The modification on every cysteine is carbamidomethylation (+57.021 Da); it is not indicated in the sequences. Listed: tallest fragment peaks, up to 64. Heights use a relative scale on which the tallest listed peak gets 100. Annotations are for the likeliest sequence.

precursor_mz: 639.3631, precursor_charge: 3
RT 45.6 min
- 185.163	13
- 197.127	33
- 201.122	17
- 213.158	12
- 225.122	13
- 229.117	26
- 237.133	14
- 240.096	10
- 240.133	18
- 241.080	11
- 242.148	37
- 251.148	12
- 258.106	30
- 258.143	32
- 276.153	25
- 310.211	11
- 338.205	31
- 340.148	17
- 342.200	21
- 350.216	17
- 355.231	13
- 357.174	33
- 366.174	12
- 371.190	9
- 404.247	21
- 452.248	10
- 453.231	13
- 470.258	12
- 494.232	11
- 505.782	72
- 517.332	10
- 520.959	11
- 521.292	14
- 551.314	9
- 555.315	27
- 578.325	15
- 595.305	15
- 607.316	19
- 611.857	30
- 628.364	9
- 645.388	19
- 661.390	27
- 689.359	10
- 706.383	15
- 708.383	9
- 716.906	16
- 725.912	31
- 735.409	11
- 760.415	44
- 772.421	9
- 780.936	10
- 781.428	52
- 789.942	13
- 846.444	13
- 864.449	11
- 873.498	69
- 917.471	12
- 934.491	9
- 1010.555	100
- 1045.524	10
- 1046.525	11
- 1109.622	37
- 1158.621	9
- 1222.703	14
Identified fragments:
276.15 → y(2) +EK
404.25 → y(3) +K
517.33 → y(4) +L
645.39 → y(5) +Q
760.42 → y(6) +D
873.50 → y(7) +L
1010.56 → y(8) +H
505.78 → y(8) 2+
1109.62 → y(9) +V
555.32 → y(9) 2+
1222.70 → y(10) +L
611.86 → y(10) 2+
661.39 → y(11) 2+ +V
725.91 → y(12) 2+ +E
789.94 → y(13) 2+ +Q
225.12 → b(2) +(pyro)-QL
338.21 → b(3) +L
595.31 → b(5) +QE
258.14 → y(2)-H2O
628.36 → y(5)-NH3
716.91 → y(12)-H2O 2+
780.94 → y(13)-H2O 2+
781.43 → y(13)-NH3 2+
197.13 → a(2)
310.21 → a(3)
185.16 → int(VL-CO)
201.12 → int(EV-CO)
213.16 → int(VL)
229.12 → int(EV)
237.13 → int(VH)
240.10 → int(QE-H2O)
242.15 → int(LQ)
251.15 → int(HL)
258.11 → int(QE)
342.20 → int(EVL)
350.22 → int(LVH)
355.23 → int(LLQ)
357.17 → int(QEV)
366.17 → int(HLD)
371.19 → int(LQE)
470.26 → int(LQEV)
494.23 → int(HLDQ)
Proposed sequence: (pyro)-QLLQEVLVHLDQLKEK (0.99)
Mods: cyclisation to pyroglutamate on the N-terminus; Molecular formula: C87H146N22O26; Calculated monoisotopic mass: 1915.0779 Da; Cleavages seen: 13 of 15; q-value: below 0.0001; Protein: Aromatic amino acid hydroxylase (Fjoh_1902, A5FIM7); Position in protein: 549-564; Organism: Flavobacterium johnsoniae; Observed mass: 1915.067 Da

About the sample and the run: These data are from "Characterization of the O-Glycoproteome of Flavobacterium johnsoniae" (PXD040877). The analysed material came from Flavobacterium johnsoniae UW101. Cells fractionated into membrane, soluble and culture fluid; SDS-PAGE, 12 gel bands excised, in-gel trypsin digestion; label-free LC-MS/MS on Orbitrap Fusion Lumos. Conditions of this sample: strain: UW101; material: soluble fraction; extract: SDS-PAGE gel bands, trypsin digest. Peptides were produced with trypsin as the protease. The mass spectrometer used for acquisition was Orbitrap Fusion Lumos.